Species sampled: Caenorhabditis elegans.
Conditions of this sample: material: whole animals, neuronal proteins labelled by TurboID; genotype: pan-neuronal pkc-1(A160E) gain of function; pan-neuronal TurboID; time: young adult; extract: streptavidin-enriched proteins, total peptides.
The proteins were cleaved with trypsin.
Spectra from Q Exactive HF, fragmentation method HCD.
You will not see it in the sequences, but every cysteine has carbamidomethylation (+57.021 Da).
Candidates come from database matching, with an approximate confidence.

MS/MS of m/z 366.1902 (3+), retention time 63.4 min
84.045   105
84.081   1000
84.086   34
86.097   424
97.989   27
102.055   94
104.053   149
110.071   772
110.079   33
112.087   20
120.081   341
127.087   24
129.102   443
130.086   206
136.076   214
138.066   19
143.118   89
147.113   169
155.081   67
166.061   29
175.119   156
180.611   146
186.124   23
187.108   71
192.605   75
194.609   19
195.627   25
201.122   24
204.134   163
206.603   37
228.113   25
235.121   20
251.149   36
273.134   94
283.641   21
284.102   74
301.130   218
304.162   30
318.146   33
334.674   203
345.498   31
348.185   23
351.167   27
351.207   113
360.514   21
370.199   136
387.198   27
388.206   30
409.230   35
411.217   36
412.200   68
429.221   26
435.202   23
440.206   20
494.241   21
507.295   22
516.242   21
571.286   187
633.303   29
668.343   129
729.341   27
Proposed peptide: KYHPGYFGK (confident)
Formula: C54H73N13O12 | Calculated monoisotopic mass: 1095.5502 Da | Explained intensity: 69% | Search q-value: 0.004 | Protein: Large ribosomal subunit protein uL15 (rpl-27a, Q9BKU5) | Species: Caenorhabditis elegans | Precursor neutral mass: 1095.549 Da | Residues whose order the peaks leave open: K1-H3, G5-Y6
Assigned peaks: 84.081 [imm K-17], 110.071 [imm H], 120.081 [imm F], 127.087 [PG-28 internal], 129.102 [y1-18], 130.086 [y1-17], 136.076 [imm Y], 147.113 [y1], 155.081 [PG internal], 186.124 [y2-18], 187.108 [y2-17], 204.134 [y2], 206.603 [b3-17^2+], 235.121 [HP internal], 273.134 [YH-28 internal], 283.641 [b5-17^2+], 301.130 [YH internal], 318.146 [PGY internal], 334.674 [y6^2+], 351.207 [y3], 360.514 [prec-17^3+], 411.217 [b3-18], 412.200 [b3-17], 429.221 [b3], 571.286 [y5], 668.343 [y6], 729.341 [b6-17]